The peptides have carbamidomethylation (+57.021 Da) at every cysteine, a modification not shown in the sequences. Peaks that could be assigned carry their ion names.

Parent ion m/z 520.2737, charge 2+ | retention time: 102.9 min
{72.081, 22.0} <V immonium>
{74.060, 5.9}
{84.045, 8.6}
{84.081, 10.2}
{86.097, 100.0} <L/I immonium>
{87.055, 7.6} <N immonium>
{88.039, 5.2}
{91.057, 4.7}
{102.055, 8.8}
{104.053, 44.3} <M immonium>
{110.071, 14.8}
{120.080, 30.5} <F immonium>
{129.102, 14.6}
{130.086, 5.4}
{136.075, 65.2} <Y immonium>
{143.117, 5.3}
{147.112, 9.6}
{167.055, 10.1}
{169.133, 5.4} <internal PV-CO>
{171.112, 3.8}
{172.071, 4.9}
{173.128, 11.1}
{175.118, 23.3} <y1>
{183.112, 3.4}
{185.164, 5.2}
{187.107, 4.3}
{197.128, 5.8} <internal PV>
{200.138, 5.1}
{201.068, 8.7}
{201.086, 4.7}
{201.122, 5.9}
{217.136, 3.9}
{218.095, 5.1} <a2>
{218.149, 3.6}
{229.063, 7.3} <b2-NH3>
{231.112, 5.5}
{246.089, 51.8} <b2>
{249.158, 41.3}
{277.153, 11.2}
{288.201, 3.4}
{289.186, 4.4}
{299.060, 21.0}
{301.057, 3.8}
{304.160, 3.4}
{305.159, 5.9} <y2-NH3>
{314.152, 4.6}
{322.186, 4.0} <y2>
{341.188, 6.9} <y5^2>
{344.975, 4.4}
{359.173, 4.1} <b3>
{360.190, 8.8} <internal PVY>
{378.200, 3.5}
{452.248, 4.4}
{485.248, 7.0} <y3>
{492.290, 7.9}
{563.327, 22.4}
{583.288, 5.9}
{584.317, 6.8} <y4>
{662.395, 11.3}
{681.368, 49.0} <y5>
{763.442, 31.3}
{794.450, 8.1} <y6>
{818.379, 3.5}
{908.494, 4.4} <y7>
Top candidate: MNLPVYFR
Confidence in the match: very strong, 99%
Lower-ranked matches: none
PTMs: none; Error: +0.7 ppm; Explained intensity: 57%; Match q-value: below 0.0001; Species: Sparus aurata; Residues the ladder does not order: none

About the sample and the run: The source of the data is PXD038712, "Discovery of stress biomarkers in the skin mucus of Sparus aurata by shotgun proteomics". Sample source (organism): Sparus aurata. Experimental condition: material: skin mucus; treatment: hypoxia. Proteolytic enzyme: trypsin. Spectra were acquired on Q Exactive.